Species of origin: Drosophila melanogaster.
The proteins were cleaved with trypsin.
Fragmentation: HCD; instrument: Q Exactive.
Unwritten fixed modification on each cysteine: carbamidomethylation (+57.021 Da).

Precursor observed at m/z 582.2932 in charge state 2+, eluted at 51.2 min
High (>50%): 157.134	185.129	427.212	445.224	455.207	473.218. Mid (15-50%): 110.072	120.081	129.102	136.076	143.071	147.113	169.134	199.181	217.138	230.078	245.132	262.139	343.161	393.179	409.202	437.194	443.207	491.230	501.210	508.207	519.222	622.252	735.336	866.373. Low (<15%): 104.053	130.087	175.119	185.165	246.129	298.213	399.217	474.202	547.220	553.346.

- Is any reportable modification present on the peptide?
  Negative.

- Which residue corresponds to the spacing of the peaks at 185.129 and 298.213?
  The difference is 113.084, which corresponds to leucine or isoleucine (L/I), residue mass 113.084.

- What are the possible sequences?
  LALMLNDMDK
P(correct): 0.99
Other candidates: -

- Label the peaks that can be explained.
  104.05 immonium M
129.10 y1-H2O
130.09 y1-NH3
147.11 y1
157.13 a2
185.13 b2
262.14 y2
298.21 b3
343.16 int. LND
393.18 y3
474.20 int. MLND
508.21 y4
622.25 y5
735.34 y6
866.37 y7

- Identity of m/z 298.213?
  The identity of the m/z 298.213 peak is b3: the first 3 residues (LAL), charge 1+.

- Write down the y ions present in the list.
  y1, y2, y3, y4, y5, y6 and y7.